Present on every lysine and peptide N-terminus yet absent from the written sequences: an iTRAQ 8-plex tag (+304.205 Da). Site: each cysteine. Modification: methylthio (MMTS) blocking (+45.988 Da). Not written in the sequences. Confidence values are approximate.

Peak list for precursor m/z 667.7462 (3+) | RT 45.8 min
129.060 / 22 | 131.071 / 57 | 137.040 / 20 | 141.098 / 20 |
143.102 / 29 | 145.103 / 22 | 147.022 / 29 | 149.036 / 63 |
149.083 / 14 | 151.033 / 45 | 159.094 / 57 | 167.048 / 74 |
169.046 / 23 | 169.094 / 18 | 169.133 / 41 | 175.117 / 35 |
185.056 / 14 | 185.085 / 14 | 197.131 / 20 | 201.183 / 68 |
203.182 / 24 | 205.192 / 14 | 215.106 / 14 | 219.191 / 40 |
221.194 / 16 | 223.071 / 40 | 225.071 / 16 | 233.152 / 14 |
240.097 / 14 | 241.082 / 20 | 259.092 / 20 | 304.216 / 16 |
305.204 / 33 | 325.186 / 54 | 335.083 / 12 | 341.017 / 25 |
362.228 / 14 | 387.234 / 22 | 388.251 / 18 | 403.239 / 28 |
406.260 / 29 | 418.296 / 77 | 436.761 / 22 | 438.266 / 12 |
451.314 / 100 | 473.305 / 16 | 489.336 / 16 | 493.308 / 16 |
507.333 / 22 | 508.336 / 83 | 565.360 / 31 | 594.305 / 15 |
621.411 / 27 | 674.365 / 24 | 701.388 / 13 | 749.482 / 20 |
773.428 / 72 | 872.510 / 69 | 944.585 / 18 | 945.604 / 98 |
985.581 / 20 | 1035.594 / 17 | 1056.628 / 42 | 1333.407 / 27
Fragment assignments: 325.186 internal PVQ, 406.260 b1+, 438.266 internal PVQL, 451.314 y1+, 473.305 y6++, 508.336 y2+, 565.360 y8++, 621.411 y3+, 674.365 b4+, 749.482 y4+, 773.428 b5+, 872.510 b6+, 945.604 y6+, 985.581 b7+, 1056.628 b8+
First choice: TPNGVVLAPVQLGK (high)
Molecular formula: C77[13C]14H157N23[15N]2O24
Monoisotopic mass: 2000.2244 Da
Mass error: -3.8 ppm
Explained intensity: 34%
Bonds covered: 10 of 13
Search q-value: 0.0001
Organism: Homo sapiens
Neutral mass: 2000.217 Da

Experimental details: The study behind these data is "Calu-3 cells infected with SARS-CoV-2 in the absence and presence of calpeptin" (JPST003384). Sampled organism(s): Homo sapiens. Recorded for this sample: strain: Calu-3; material: cells. The proteins underwent trypsin digestion. MS/MS acquired on TripleTOF 5600.